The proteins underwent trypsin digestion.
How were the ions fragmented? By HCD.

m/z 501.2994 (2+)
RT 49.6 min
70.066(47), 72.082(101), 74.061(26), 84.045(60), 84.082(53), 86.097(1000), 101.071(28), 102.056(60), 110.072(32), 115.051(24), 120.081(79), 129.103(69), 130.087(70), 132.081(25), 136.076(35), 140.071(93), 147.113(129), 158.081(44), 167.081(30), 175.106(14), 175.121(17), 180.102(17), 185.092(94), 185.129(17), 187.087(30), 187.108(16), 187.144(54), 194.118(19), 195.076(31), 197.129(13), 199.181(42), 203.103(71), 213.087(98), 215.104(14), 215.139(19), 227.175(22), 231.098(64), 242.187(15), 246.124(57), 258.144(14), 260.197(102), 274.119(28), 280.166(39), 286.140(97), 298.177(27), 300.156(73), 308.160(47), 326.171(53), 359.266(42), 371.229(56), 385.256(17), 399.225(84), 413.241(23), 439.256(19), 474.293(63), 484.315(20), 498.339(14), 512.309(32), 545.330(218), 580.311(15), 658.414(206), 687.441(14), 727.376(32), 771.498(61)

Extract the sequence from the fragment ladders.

Taking the precursor at m/z 501.2994 with its charge of 2+, we get a neutral mass of 1000.584 Da.

We read the y series from the C-terminus, starting from water plus a proton (19.018):
y1 147.113: +128.095 = K
y2 260.197: +113.084 = L/I
y3 359.266: +99.069 = V
y4 474.293: +115.027 = D
y5 545.330: +71.037 = A
y6 658.414: +113.084 = L/I
y7 771.498: +113.084 = L/I
From the final y ion to the full peptide (MH+): 230.09 = maybe E + T, or M + V; order not shown

Sequence with mass gaps: {230.09}LLADVLK. Any L could be I.

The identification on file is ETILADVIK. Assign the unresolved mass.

230.09 = ET (calculated 230.090)
Whole peptide: calculated 1000.580 Da, measured 1000.584.

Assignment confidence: very high, 99%
Marked peaks: Imm-V at 72.082; Imm-T at 74.061; Imm-E-H2O at 84.045; Imm-K-NH3 at 84.082; Imm-L/I at 86.097; a(1) at 102.056; y(1)-H2O at 129.103; y(1)-NH3 at 130.087; y(1) at 147.113; internal-LA at 185.129; internal-DV-CO at 187.108; internal-TI-CO at 187.144; internal-TI-H2O at 197.129; internal-IL-CO at 199.181; a(2) at 203.103; b(2)-H2O at 213.087; internal-DV at 215.104; internal-TI at 215.139; internal-IL at 227.175; b(2) at 231.098; y(2)-H2O at 242.187; y(2) at 260.197; internal-ADV at 286.140; internal-LAD at 300.156; b(3)-H2O at 326.171; y(3) at 359.266; internal-LADV at 399.225; internal-ILAD at 413.241; b(4)-H2O at 439.256; y(4) at 474.293; y(5) at 545.330; y(6) at 658.414; y(7) at 771.498